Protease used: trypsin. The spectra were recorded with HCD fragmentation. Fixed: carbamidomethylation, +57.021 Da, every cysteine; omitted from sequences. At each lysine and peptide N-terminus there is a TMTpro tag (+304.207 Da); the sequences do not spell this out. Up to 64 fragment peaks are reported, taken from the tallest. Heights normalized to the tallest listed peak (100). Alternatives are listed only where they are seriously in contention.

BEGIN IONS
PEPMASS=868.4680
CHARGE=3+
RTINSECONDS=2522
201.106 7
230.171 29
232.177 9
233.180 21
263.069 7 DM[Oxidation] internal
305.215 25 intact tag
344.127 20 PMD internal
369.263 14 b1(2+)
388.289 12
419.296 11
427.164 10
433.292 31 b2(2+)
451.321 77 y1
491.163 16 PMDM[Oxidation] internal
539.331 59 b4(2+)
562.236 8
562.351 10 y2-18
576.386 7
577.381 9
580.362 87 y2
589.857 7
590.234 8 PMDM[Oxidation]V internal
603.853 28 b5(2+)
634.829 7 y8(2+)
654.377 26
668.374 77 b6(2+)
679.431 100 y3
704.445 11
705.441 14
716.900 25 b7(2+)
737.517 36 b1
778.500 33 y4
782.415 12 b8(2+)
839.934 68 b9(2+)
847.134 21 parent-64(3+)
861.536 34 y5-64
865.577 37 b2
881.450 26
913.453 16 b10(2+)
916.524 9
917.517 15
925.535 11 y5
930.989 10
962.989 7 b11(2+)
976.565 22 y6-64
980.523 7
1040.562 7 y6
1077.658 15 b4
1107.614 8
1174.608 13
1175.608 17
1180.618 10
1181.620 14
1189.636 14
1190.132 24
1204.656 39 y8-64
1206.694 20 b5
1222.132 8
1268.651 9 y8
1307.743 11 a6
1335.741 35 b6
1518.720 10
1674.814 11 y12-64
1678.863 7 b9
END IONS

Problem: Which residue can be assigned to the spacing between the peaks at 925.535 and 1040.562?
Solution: Delta = 115.027; match: aspartate (D) (residue mass 115.027).

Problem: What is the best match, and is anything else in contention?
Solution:
#1 KQPDEEPMDM[Oxidation]VVEK (prob. 99%)